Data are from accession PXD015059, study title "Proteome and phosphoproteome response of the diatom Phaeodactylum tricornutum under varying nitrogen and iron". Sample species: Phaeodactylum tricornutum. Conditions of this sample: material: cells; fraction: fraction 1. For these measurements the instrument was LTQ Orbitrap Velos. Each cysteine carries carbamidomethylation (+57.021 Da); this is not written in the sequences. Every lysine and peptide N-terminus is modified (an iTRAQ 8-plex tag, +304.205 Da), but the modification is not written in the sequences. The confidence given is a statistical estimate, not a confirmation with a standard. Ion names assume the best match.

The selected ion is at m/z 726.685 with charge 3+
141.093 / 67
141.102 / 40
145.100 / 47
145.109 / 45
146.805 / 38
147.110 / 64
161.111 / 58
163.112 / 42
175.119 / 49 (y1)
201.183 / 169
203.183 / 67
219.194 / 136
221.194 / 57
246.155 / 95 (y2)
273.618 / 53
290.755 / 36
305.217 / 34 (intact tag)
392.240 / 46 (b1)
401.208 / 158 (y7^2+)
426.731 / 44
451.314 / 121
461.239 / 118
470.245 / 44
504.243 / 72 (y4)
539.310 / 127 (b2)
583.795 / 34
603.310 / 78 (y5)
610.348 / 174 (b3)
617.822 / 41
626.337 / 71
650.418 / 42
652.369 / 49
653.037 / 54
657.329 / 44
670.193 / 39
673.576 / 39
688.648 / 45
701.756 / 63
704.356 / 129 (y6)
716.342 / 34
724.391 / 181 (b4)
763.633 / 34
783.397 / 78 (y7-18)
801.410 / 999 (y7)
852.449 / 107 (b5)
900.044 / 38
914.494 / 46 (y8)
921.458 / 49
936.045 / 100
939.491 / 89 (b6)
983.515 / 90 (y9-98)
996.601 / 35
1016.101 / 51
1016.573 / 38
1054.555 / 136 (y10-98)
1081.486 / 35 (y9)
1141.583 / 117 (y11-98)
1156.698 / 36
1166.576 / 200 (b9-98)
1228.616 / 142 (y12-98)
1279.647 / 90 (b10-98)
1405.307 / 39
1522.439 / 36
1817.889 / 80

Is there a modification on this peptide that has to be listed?
Yep: phosphorylation on S9.

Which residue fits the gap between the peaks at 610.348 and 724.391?
The difference is 114.043, which corresponds to asparagine (N), residue mass 114.043.

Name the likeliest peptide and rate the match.
1. SFANQSSAS(+79.97)LPTVEEAR | confident, 98%

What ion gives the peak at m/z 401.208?
Assignment for m/z 401.208: y7^2+, i.e. the last 7 residues (PTVEEAR), charge 2+.

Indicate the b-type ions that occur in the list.
b1, b2, b3, b4, b5 and b6.

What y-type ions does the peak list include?
y1, y2, y4, y5, y6, y7, y8 and y9.